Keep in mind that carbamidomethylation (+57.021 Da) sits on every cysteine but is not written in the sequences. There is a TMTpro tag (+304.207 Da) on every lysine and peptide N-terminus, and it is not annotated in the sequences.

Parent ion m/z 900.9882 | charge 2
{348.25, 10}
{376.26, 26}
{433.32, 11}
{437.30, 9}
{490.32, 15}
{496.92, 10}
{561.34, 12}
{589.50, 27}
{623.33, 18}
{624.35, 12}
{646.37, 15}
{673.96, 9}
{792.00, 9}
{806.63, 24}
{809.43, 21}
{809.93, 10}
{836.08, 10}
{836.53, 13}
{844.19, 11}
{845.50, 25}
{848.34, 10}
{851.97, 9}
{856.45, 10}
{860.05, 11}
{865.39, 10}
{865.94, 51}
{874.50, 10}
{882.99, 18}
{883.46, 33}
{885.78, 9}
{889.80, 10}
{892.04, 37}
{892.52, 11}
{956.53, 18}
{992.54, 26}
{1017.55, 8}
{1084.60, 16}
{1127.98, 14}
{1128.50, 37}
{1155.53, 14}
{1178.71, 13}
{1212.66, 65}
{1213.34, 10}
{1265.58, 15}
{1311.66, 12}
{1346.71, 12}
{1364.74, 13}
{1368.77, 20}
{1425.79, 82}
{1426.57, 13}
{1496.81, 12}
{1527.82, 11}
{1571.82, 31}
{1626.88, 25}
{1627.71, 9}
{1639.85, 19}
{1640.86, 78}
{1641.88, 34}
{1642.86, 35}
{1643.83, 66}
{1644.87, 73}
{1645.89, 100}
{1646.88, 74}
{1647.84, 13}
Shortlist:
1. AGGVGAQFWSVYVR | high
Modified residues: only the fixed ones
Chemical formula: C78[13C]7H126N20[15N]2O21
Theoretical neutral mass: 1799.9643 Da
Precursor mass error: -1.4 ppm
Matched intensity: 39%
Backbone bonds with an ion: 13 of 13
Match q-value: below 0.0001
Neutral mass: 1799.962 Da
Ion assignments: 437.30 y3, 623.33 y5, 809.43 y6, 956.53 y7, 1084.60 y8, 1155.53 y9, 1212.66 y10, 1311.66 y11, 1368.77 y12, 1425.79 y13, 376.26 b1, 433.32 b2, 490.32 b3, 589.50 b4, 646.37 b5, 845.50 b7, 992.54 b8, 1178.71 b9, 1265.58 b10, 1364.74 b11, 1527.82 b12, 1626.88 b13, 1346.71 b11-H2O, 348.25 a1, 561.34 a4, 892.04 precursor-H2O^2, 1627.71 b13 isotope

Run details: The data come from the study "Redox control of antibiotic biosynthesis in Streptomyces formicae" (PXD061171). The material is from Streptomyces formicae. Recorded for this sample: material: whole-cell biomass; medium: SFM agar; time: 5 days growth. Proteins were digested with trypsin. Fragment spectra were generated by CID and measured on Orbitrap Eclipse. Fragment masses are of low resolution, good to about 0.5 m/z.